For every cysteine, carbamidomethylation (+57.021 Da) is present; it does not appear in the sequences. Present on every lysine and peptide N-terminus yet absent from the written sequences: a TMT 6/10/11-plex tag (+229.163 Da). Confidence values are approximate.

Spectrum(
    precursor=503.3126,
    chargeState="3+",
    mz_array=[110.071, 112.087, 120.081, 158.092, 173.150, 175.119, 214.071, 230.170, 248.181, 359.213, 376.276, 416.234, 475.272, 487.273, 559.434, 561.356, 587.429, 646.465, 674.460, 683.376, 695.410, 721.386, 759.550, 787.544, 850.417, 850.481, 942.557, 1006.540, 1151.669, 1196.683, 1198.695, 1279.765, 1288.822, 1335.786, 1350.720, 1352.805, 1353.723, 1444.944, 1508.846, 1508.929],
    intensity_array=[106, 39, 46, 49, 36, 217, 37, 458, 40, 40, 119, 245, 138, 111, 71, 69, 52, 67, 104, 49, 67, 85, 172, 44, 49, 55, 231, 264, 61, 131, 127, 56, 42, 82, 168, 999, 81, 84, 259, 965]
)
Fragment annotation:
376.276 → y1 +K
561.356 → y3 +GQ
721.386 → y4 +C
587.429 → b1 +K
674.460 → b2 +S
787.544 → b3 +I
559.434 → a1
646.465 → a2
759.550 → a3
230.170 → intact tag
Top hit: KSICGQK (confidence 0.90)
Precursor mass error: -0.1 ppm | Bonds covered: 5 of 6 | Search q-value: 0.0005 | Source protein: Periostin (POSTN, Q15063) | Species: Homo sapiens | Stretches of unproven order: G5-Q6

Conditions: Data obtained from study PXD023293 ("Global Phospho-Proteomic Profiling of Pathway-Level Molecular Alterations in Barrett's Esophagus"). The sample was taken from Homo sapiens. Conditions of this sample: material: esophageal biopsy; multiplexed: Barrett's esophagus, paired adjacent normal and non-Barrett's control biopsies. The enzyme used for digestion was trypsin. Note that the instrument was Q Exactive HF-X. Fragments with a clear isotope pattern were recalculated as singly charged ions.